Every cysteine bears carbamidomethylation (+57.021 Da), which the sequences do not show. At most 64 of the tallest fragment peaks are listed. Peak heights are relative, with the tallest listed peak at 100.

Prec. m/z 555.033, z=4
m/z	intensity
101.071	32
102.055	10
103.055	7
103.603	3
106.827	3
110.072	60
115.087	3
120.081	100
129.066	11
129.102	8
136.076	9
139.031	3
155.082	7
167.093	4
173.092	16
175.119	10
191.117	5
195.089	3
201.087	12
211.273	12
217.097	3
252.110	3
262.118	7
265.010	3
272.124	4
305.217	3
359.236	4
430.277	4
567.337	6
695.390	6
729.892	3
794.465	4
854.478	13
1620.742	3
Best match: GAFNMTHGATLGGHAVQHAIAR
Match confidence: 0.90
Modifications: none; Calculated mass: 2216.1021 Da; Backbone bonds with an ion: 8 of 21; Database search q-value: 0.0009; Protein's organism: Cupriavidus necator; Neutral mass: 2216.103 Da; Residues the ladder does not order: G1-A2, F3-H7, G8-A15, I20-A21
Annotation: a(2) = 101.071; Imm-H = 110.072; Imm-F = 120.081; b(2) = 129.066; int AT-H2O = 155.082; int HG-CO = 167.093; int AT = 173.092; y(1) = 175.119; int HG = 195.089; int GGH = 252.110; int FN = 262.118; y(3) = 359.236; y(4) = 430.277; y(5) = 567.337; y(6) = 695.390; y(15) 2+ = 729.892; y(7) = 794.465

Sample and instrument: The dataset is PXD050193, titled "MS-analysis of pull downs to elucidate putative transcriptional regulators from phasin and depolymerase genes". Biological source: Cupriavidus necator H16. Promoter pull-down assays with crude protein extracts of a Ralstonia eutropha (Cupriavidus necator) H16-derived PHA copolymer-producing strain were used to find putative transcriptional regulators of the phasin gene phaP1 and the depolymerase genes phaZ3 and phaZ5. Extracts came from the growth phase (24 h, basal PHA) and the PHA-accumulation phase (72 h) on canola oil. The sample: strain: Re2058/pCB113 (derived from H16); material: promoter pull-down eluate from crude protein extract; medium: mineral salts medium with canola oil and urea; treatment: promoter DNA pull-down. Protein digestion was performed with trypsin. Spectra were acquired on Q Exactive HF. Fragment peaks have been charge-reduced to 1+ wherever their charge could be determined.